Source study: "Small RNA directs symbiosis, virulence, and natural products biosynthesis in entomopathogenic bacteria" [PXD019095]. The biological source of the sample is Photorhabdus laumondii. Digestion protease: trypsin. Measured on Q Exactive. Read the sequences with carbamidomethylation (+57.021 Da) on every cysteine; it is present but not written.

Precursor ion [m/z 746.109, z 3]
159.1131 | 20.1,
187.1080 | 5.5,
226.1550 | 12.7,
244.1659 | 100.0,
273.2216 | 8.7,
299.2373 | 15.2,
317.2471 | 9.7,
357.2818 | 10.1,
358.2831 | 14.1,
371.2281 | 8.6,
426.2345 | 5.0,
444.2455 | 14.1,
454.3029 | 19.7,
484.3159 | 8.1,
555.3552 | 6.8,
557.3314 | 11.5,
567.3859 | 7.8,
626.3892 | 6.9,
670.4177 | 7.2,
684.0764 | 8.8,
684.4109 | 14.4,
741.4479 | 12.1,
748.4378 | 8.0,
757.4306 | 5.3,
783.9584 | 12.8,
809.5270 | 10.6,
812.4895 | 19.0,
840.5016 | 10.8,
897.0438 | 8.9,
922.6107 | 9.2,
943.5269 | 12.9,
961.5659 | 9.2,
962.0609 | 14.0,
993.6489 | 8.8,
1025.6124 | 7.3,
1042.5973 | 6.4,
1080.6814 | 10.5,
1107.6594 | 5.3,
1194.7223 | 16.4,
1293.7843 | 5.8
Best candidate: SVKELLAAMVNSALNKLPIPK
How sure: 99%
Chemical formula: C101H178N26O28S
Explained intensity: 84%
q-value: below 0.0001
Protein's organism: Photorhabdus laumondii
Measured neutral mass: 2235.305 Da
Order not shown by the fragments: S1-V2, N15-K16, P18-I19, P20-K21
Fragment annotation:
244.1659 → y2
454.3029 → y4
567.3859 → y5
809.5270 → y7
922.6107 → y8
993.6489 → y9
1080.6814 → y10
1194.7223 → y11
1293.7843 → y12
748.4378 → y14^2+
783.9584 → y15^2+
840.5016 → y16^2+
897.0438 → y17^2+
961.5659 → y18^2+
1025.6124 → y19^2+
684.0764 → y19^3+
187.1080 → b2
444.2455 → b4
557.3314 → b5
670.4177 → b6
741.4479 → b7
371.2281 → b7^2+
812.4895 → b8
943.5269 → b9
1042.5973 → b10
226.1550 → y2-H2O
426.2345 → b4-H2O
159.1131 → a2
484.3159 → int(KELL)
684.4109 → y19^3+ isotope
962.0609 → y18^2+ isotope